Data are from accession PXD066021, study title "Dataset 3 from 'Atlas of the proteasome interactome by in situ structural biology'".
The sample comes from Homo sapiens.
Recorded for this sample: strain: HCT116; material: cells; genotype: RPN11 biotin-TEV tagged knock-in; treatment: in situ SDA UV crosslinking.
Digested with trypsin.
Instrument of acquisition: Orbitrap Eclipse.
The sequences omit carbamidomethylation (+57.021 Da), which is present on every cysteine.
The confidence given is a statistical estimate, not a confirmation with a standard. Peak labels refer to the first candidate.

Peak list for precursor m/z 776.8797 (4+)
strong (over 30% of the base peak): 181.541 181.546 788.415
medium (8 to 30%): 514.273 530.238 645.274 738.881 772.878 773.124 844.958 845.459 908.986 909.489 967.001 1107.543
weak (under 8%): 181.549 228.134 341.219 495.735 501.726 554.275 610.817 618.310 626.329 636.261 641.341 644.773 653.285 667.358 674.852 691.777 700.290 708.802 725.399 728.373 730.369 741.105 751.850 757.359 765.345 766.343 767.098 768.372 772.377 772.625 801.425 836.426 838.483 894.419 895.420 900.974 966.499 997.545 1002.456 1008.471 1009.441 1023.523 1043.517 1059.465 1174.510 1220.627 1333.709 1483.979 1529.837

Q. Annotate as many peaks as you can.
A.
514.273  y4+
757.359  y7+
894.419  y8+
1009.441  y9+
618.310  y11++
674.852  y12++
738.881  y13++
788.415  y14++
844.958  y15++
908.986  y16++
966.499  y17++
1023.523  y18++
641.341  b6+
728.373  b7+
1002.456  b9+
501.726  b9++
1059.465  b10+
530.238  b10++
644.773  b12++
708.802  b13++
765.345  b14++
730.369  y13-NH3++
1043.517  y19-NH3++
636.261  b12-NH3++
700.290  b13-NH3++
772.377  precursor-H2O++++
772.625  precursor-NH3++++
341.219  QIV internal
772.878  precursor-NH3++++ M+1
773.124  precursor-NH3++++ M+2
845.459  y15++ M+1
895.420  y8+ M+1
909.489  y16++ M+1
967.001  y17++ M+1

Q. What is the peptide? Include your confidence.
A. TALHFASCNGNDQIVQLLLDHGADPNQR (99%)